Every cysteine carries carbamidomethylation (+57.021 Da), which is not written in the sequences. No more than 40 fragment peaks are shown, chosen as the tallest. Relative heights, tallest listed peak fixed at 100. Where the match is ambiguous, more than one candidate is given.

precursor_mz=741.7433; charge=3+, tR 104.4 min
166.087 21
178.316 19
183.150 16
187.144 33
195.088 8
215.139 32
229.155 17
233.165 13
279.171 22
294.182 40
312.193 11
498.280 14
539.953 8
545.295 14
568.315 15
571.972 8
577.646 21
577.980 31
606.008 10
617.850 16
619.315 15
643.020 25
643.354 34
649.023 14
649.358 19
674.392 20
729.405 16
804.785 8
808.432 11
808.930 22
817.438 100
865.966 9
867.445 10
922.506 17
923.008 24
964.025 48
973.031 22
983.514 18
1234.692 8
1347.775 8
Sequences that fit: {"HGTVKAENGKLVIN(deam)GNPITIF": "moderate, 70%", "HGTVKAENGKLVINGN(deam)PITIF": "very weak, 15%"}
Positional isomers that this scan does not fully resolve.
From protein: Glyceraldehyde-3-phosphate dehydrogenase (GAPDH, P04406); Residues: 57-77; Species: Homo sapiens
Marked peaks, taking the likeliest candidate:
166.087 21 y_1
178.316 19 ?
183.150 16 ?
187.144 33 int IT-28
195.088 8 b_2
215.139 32 int IT
229.155 17 ?
233.165 13 ?
279.171 22 y_2
294.182 40 int PIT-18
312.193 11 int PIT
498.280 14 ?
539.953 8 ?
545.295 14 ?
568.315 15 b_11^2+
571.972 8 ?
577.646 21 ?
577.980 31 ?
606.008 10 ?
617.850 16 b_12^2+
619.315 15 ?
643.020 25 ?
643.354 34 ?
649.023 14 ?
649.358 19 ?
674.392 20 b_13^2+
729.405 16 ?
804.785 8 ?
808.432 11 b_16-18^2+
808.930 22 b_16-17^2+
817.438 100 b_16^2+
865.966 9 b_17^2+
867.445 10 ?
922.506 17 b_18^2+
923.008 24 b_18^2+ iso1
964.025 48 b_19-18^2+
973.031 22 b_19^2+
983.514 18 ?
1234.692 8 b_12
1347.775 8 b_13

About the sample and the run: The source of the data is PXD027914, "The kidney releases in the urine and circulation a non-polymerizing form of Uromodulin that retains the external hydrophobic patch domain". Sampled organism(s): Homo sapiens. Conditions of this sample: method: Orbitrap Fusion Lumos, chymotrypsin digest, EThcD. Protease used: chymotrypsin. Fragment ions were generated by HCD.